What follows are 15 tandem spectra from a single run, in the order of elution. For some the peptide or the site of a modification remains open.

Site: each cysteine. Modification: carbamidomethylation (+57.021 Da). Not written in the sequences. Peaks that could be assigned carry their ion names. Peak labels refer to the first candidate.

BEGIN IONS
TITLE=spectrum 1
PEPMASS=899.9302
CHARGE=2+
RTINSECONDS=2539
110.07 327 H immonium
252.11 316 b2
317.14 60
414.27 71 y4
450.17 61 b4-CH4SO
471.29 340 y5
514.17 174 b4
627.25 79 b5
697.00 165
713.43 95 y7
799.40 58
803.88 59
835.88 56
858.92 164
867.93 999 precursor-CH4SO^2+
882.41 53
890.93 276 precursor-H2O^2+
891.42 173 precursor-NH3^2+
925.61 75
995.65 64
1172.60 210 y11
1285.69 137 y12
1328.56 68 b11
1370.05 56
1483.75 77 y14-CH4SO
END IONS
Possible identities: {"HNM[+15.9949]DIGTWDNKGPVAK": "good, 90%"}
From protein: YTH domain-containing family protein 2 (Ythdf2, Q91YT7)
Position in protein: 271-286

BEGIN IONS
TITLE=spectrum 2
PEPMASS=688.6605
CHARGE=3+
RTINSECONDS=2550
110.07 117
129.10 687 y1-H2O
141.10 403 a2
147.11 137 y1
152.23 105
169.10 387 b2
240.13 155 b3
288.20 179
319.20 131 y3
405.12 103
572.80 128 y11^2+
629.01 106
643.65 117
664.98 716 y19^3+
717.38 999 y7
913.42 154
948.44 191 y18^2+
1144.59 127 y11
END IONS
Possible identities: {"APADDM[+15.9949]FGVGNQKPTAETAK": "good, 90%"}
From protein: Rho GTPase-activating protein 21 (Arhgap21, Q6DFV3)
Position in protein: 1762-1781

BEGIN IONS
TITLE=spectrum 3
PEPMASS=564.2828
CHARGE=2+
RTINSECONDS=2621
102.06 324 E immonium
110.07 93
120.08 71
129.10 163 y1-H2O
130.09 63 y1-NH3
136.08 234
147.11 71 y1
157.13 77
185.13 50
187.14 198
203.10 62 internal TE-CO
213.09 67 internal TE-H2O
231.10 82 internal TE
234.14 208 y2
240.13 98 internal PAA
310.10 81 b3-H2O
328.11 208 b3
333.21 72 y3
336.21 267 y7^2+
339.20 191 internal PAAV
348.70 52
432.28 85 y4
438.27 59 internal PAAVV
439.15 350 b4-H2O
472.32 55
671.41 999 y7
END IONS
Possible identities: {"[-17.0265]-QDTEPAAVVSK": "firm, 99%"}
From protein: Ribonuclease H1 (Rnaseh1, O70338)
Position in protein: 119-129

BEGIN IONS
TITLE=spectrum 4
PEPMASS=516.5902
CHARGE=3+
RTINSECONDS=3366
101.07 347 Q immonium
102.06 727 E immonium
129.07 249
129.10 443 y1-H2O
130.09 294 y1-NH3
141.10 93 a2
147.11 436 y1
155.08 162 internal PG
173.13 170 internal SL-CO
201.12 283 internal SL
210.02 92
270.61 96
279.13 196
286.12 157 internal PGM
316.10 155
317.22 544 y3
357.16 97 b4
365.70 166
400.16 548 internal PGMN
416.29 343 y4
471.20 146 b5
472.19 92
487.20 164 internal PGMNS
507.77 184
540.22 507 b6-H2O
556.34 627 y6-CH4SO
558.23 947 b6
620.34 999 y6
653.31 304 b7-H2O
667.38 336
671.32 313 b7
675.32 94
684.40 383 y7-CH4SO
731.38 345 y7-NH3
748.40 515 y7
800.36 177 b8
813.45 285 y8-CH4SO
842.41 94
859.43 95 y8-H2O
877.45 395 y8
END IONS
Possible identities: {"APGMNSLEQGM[+15.9949]VGLK": "firm, 98%"}
From protein: YTH domain-containing family protein 1 (Ythdf1, P59326)
Position in protein: 177-191

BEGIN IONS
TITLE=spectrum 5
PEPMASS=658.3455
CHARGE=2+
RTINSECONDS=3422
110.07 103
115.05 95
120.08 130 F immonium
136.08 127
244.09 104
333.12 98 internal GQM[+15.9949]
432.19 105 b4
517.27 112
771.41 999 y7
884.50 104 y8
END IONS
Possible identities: {"VGQM[+15.9949]LPPAPSFR": "tentative, 60%", "something unlisted": "tentative, 40%"}

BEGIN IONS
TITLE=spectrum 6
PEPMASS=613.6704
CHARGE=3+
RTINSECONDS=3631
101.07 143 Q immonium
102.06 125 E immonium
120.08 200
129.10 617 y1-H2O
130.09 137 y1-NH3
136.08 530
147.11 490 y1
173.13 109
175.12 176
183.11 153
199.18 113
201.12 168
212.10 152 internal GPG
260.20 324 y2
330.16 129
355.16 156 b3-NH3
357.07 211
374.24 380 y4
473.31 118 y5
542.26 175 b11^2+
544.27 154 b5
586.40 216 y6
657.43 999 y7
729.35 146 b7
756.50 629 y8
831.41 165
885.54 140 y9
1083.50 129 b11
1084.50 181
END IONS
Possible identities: {"KENTAQGPGAEVALVGGLK": "firm, 99%"}
From protein: Protein angel homolog 2 (Angel2, Q8K1C0)
Position in protein: 487-505

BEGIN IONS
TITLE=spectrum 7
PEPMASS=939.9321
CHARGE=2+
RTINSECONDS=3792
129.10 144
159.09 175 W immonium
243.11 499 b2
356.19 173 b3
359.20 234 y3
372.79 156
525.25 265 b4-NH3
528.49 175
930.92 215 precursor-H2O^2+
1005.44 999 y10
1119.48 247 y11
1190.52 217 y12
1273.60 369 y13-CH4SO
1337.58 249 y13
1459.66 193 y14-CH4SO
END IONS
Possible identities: {"QNLWFANPGGSNSM[+15.9949]PSR": "good, 90%"}

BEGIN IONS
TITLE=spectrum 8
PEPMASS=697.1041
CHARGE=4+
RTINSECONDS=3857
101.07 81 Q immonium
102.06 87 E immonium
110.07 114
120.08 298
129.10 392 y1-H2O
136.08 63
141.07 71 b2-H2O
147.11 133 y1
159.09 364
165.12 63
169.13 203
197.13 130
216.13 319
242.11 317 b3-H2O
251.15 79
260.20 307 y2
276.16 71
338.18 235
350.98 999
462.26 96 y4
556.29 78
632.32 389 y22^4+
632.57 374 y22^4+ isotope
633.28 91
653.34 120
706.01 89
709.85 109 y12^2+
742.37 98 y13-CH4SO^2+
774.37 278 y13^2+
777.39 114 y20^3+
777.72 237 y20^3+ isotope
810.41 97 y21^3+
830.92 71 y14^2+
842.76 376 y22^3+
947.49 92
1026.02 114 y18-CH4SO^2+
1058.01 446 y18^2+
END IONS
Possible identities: {"GTTPVSKPLEDIEARPDM[+15.9949]QLESDLK": "good, 90%"}
From protein: Supervillin (Svil, Q8K4L3)
Position in protein: 1198-1222

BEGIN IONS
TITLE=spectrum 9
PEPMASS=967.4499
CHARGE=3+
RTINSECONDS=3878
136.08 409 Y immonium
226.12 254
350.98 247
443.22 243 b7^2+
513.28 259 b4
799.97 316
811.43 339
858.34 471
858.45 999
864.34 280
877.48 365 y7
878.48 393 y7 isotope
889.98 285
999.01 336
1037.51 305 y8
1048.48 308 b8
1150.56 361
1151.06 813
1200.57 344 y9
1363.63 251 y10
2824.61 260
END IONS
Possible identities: {"RLDQPQM[+15.9949]YPQYTYYCPQYLQTK": "good, 90%"}
From protein: RNA-binding motif, single-stranded-interacting protein 3 (Rbms3, Q8BWL5)
Position in protein: 4-25

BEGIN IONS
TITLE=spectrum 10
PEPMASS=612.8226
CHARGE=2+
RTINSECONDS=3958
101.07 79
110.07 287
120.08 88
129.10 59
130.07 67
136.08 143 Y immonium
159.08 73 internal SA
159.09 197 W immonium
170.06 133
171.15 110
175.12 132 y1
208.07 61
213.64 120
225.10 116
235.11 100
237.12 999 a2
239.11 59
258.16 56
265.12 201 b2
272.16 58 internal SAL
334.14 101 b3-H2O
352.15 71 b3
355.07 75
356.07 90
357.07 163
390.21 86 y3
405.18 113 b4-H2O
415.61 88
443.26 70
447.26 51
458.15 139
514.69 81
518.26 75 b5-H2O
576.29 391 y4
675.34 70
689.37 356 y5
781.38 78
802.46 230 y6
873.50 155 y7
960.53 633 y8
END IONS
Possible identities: {"TYSALIWTNR": "firm, 99%"}
From protein: tRNA pseudouridine synthase Pus10 (Pus10, Q9D3U0)
Position in protein: 411-420

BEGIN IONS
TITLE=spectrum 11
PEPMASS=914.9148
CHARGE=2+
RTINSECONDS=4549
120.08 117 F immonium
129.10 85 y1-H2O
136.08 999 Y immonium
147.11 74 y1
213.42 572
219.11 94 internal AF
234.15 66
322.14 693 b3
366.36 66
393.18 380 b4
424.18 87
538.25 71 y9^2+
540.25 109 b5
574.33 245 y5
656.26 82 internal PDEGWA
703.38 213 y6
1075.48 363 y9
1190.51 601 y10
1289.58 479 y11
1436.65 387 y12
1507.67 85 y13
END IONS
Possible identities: {"TGYAFVDCPDEGWALK": "firm, 99%"}
From protein: Insulin-like growth factor 2 mRNA-binding protein 3 (Igf2bp3, Q9CPN8)
Position in protein: 37-52

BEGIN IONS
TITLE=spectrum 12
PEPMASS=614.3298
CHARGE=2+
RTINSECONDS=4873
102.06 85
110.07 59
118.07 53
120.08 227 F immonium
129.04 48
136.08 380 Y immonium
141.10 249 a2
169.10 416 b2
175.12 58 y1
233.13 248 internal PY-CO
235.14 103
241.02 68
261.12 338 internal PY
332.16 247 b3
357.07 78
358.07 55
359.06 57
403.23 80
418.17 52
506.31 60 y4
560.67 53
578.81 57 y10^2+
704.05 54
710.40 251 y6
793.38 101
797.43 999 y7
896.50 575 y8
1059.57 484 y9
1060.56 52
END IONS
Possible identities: {"APYVSGFLAFR": "firm, 99%"}
From protein: Endonuclease V (Endov, Q8C9A2)
Position in protein: 89-99

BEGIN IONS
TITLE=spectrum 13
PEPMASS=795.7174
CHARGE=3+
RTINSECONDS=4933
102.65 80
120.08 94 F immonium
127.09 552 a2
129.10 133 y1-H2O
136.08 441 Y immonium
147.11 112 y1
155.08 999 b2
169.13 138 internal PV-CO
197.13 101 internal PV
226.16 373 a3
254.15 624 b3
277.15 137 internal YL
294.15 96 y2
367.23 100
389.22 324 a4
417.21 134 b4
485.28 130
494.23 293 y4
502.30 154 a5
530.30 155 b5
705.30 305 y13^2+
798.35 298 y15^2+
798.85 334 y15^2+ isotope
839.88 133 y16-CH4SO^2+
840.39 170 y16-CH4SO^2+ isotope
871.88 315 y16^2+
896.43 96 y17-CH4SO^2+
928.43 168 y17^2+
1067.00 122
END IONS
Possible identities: {"GPVYLLFSVNGSGHFCGVAEM[+15.9949]K": "good, 90%"}

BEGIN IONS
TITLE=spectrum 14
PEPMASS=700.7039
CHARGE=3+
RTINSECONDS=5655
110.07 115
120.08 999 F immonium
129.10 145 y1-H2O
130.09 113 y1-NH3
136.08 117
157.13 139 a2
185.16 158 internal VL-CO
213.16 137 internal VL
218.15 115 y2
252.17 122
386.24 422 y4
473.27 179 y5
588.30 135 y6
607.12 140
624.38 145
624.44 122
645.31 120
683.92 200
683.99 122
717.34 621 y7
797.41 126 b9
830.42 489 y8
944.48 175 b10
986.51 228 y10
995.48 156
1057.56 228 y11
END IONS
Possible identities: {"LAGGNDVGIFVAGVLEDSPAAK": "good, 90%"}
From protein: Tight junction protein 1 (Tjp1, P39447)
Position in protein: 437-458

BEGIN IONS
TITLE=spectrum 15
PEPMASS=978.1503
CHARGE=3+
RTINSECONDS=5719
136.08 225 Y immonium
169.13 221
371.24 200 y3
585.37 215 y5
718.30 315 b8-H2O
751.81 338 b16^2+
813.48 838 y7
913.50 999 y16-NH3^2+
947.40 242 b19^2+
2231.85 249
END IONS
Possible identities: {"SPGDGHNAPAEGPEGEYVELLEVTLPVR": "tentative, 60%", "something unlisted": "tentative, 40%"}

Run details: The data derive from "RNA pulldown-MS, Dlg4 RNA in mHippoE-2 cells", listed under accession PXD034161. The sample analysed here came from Mus musculus. The study seeks RNA-binding proteins that prefer m6A-modified RNA, using a biotinylated RNA bait from a known m6A site in the Dlg4 (PSD-95) mRNA 3'-UTR. Lysates of a mouse hippocampal cell line were pulled down with m6A-RNA, unmodified A-RNA or no RNA, and the eluates were compared by proteomics. Enzyme used for proteolysis: trypsin. MS used: Q Exactive HF.